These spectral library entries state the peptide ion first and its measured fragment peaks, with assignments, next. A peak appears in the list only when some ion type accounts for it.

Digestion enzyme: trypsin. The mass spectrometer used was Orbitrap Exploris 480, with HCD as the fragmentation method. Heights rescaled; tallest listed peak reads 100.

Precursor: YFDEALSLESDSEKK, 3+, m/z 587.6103
102.055(11) <imm. E>,
120.081(75) <imm. F>,
129.102(35) <y1-H2O>,
130.086(10) <y1-NH3>,
136.076(100) <imm. Y>,
147.113(23) <y1>,
272.160(16) <ALS internal>,
275.207(7) <y2>,
283.143(33) <a2>,
316.114(23) <DEA internal>,
568.293(10) <y10^2>,
693.342(16) <y6>,
725.847(13) <y13^2>,
799.385(8) <y14^2>,
822.384(21) <y7>,
935.468(12) <y8>,
1022.500(30) <y9>,
1135.580(9) <y10>
Probability: 99%

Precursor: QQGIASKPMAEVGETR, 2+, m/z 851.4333
101.071(2) <a1>,
175.119(9) <y1>,
216.134(2) <SK internal>,
239.114(2) <b2-H2O>,
240.097(3) <b2-NH3>,
257.124(5) <b2>,
276.166(7) <y2>,
287.171(2) <ASK internal>,
297.118(4) <b3-NH3>,
314.145(4) <b3>,
409.219(3) <b4-H2O>,
410.202(9) <b4-NH3>,
427.228(4) <b4>,
462.230(3) <y4>,
480.254(3) <b5-H2O>,
481.241(6) <b5-NH3>,
498.266(3) <b5>,
561.298(4) <y5>,
568.273(3) <b6-NH3>,
638.322(2) <y12^2>,
690.336(2) <y6>,
695.383(4) <b7-H2O>,
713.393(3) <b7>,
723.369(6) <y14^2>,
761.376(2) <y7>,
787.403(4) <y15^2>,
842.427(48) <precursor-H2O^2>,
842.921(100) <precursor-NH3^2>,
989.470(54) <y9>,
1117.565(7) <y10>,
1204.597(14) <y11>,
1275.634(17) <y12>,
1445.741(8) <y14>
Probability: 99%